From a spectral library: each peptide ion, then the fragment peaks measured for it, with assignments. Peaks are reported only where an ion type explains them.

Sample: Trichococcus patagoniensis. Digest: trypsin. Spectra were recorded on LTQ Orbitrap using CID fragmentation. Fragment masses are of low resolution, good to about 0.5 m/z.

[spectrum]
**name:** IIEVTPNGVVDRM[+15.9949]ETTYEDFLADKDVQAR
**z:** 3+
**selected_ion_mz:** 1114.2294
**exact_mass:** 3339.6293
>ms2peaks
473.17, 266 [y4]
588.34, 97 [y5]
716.45, 288 [y6]
831.50, 153 [y7]
902.54, 220 [y8]
1038.91, 351 [y27^3]
1102.77, 656 [y18^2]
1277.59, 99 [y11]
1313.10, 106 [b23^2]
1393.26, 1000 [y24^2]
1434.43, 330 [b25^2 or y25-H2O^2]
1443.78, 330 [y25^2]
1493.36, 371 [y26^2]
1557.97, 448 [y27^2]
Estimated probability: 99%

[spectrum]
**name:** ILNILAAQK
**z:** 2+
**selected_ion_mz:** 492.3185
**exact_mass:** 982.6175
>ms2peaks
226.87, 268 [b2]
345.97, 162 [y3]
417.11, 374 [y4]
454.21, 117 [b4]
483.04, 213 [parent-H2O^2]
530.35, 381 [y5]
638.10, 281 [b6]
757.23, 1000 [y7]
870.17, 135 [y8]
Estimated probability: 95%

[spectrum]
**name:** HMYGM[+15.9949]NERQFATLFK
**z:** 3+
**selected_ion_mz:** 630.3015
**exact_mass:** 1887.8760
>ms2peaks
268.99, 110 [b2]
276.26, 54 [y2-H2O]
414.13, 65 [b3-H2O]
690.99, 253 [b11^2]
720.51, 70 [y12-H2O^2]
729.11, 120 [y12^2]
732.84, 70 [b12-H2O^2]
741.69, 211 [b12^2]
789.27, 200 [b13-H2O^2]
798.33, 374 [b13^2]
810.75, 1000 [y13^2]
871.72, 338 [b14^2]
876.45, 716 [y14^2]
1382.65, 48 [y11-H2O]
Estimated probability: 99%

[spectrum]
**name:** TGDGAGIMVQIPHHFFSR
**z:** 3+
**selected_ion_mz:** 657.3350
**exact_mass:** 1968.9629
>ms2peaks
331.27, 46 [b4]
384.19, 83 [b5-H2O]
520.81, 93 [y8^2]
572.08, 144 [b7]
623.84, 102 [y17^3]
699.89, 762 [y11^2]
756.32, 157 [y12^2]
784.95, 1000 [y13^2]
813.37, 215 [y6-NH3]
814.30, 54 [y6-NH3 isotope]
820.43, 277 [y14^2]
848.75, 267 [y15^2]
854.76, 266 [b16^2]
927.50, 125 [y7]
Estimated probability: 99%

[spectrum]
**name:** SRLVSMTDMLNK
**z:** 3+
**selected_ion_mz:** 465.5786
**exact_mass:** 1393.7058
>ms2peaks
261.21, 154 [y2]
272.23, 94 [b5^2]
310.58, 79 [y5^2]
337.52, 234 [b6^2]
357.20, 164 [b3]
361.22, 259 [y6^2]
374.18, 502 [y3]
388.09, 626 [b7^2]
426.68, 277 [y7^2]
456.31, 1000 [b4]
502.18, 263 [b9-H2O^2]
505.18, 314 [y4]
543.30, 334 [b5]
558.69, 233 [b10-H2O^2]
615.71, 267 [b11-H2O^2]
620.17, 447 [y5]
625.13, 160 [b11^2]
674.16, 459 [b6]
721.20, 468 [y6]
775.19, 124 [b7]
872.29, 80 [b8-H2O]
Estimated probability: 99%